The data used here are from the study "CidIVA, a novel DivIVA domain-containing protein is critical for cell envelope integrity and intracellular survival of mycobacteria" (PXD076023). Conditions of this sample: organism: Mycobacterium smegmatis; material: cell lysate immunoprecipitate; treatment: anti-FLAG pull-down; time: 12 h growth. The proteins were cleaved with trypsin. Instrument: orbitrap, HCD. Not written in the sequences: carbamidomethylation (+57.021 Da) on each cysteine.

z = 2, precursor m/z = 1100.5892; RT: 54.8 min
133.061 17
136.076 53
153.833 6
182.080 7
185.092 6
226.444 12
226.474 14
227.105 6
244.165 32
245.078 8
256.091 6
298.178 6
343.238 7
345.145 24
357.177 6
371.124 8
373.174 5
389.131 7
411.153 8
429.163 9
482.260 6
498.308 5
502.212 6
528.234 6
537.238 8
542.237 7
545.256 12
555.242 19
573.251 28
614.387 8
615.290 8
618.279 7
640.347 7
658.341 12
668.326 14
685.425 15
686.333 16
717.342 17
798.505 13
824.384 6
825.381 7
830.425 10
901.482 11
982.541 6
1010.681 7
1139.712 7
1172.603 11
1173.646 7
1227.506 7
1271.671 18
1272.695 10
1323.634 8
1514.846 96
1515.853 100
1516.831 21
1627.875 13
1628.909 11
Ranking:
* LADGSELPYDELVIATGLVPK (confidence 99%)
Elemental formula: C100H162N22O33 | Calculated monoisotopic mass: 2199.1675 Da | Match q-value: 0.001 | Precursor neutral mass: 2199.164 Da | Residues whose order the peaks leave open: L1-G4, S5-E6, P8-D10, E11-V13, T16-L18, P20-K21
Peaks accounted for: 136.08 -> Y immonium; 244.17 -> y(2); 343.24 -> y(3); 357.18 -> b(4); 389.13 -> internal DGSE; 545.26 -> a(6); 555.24 -> b(6)-H2O; 573.25 -> b(6); 614.39 -> y(6); 618.28 -> internal PYDEL; 658.34 -> a(7); 668.33 -> b(7)-H2O; 685.43 -> y(7); 686.33 -> b(7); 717.34 -> internal PYDELV; 798.51 -> y(8); 1139.71 -> y(11); 1514.85 -> y(14); 1515.85 -> y(14) M+1